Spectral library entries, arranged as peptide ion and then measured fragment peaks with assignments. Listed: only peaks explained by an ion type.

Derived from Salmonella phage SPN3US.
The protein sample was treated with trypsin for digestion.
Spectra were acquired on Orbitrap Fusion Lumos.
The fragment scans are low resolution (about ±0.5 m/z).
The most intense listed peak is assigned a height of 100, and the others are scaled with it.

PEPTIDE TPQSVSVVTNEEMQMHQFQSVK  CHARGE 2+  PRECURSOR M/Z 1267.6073
BEGIN PEAKS
129.17 -> 21 y1-H2O
147.14 -> 20 y1
171.15 -> 48 a2
199.12 -> 35 b2
309.21 -> 27 b3-H2O
327.25 -> 28 b3
333.25 -> 25 y3
396.27 -> 65 b4-H2O
414.13 -> 68 b4
415.19 -> 22 b4 isotope
444.24 -> 28 y4-NH3
461.27 -> 20 y4
485.29 -> 44 a5
495.26 -> 100 b5-H2O
496.27 -> 43 b5-H2O isotope
513.27 -> 59 b5
514.21 -> 18 b5 isotope
582.31 -> 40 b6-H2O
600.27 -> 30 b6
608.39 -> 45 y5
609.40 -> 17 y5 isotope
681.32 -> 33 b7-H2O
699.39 -> 18 b7
736.39 -> 30 y6
780.38 -> 20 b8-H2O
873.48 -> 33 y7
END PEAKS
Confidence in the match: 99%

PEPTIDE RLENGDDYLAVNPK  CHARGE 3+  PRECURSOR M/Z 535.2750
BEGIN PEAKS
129.12 -> 44 a1
136.09 -> 100 Imm-Y
147.13 -> 23 y1
226.16 -> 18 y2-H2O
229.14 -> 23 y4^2
244.16 -> 67 y2
270.12 -> 12 b2
358.18 -> 19 y3
399.24 -> 20 b3
457.23 -> 25 y4
458.35 -> 10 y4 isotope
496.25 -> 10 b4-NH3
513.25 -> 13 b4
528.26 -> 62 y5
570.28 -> 12 b5
641.34 -> 29 y6
685.27 -> 17 b6
800.27 -> 85 b7
801.30 -> 41 b7 isotope
963.30 -> 24 b8
END PEAKS
Confidence in the match: 99%

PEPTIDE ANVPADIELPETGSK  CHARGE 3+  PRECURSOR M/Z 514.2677
BEGIN PEAKS
147.16 -> 18 y1
186.19 -> 64 b2
309.80 -> 49 y6^2
392.19 -> 34 y4
618.28 -> 100 y6
619.31 -> 14 y6 isotope
731.31 -> 21 y7
END PEAKS
Confidence in the match: 99%

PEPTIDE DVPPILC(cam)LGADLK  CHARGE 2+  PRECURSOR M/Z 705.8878
BEGIN PEAKS
129.20 -> 23 y1-H2O
147.22 -> 21 y1
187.18 -> 24 a2
197.19 -> 7 b2-H2O
215.20 -> 13 b2
242.21 -> 7 y2-H2O
243.18 -> 8 y2-NH3
260.27 -> 31 y2
312.19 -> 6 b3
357.22 -> 7 y3-H2O
375.26 -> 8 y3
503.35 -> 7 y5
550.32 -> 21 y10^2
598.89 -> 100 y11^2
616.33 -> 6 y6
697.02 -> 7 prec-H2O^2
776.39 -> 10 y7
889.45 -> 15 y8
1002.49 -> 6 y9
1099.55 -> 19 y10
END PEAKS
Confidence in the match: 99%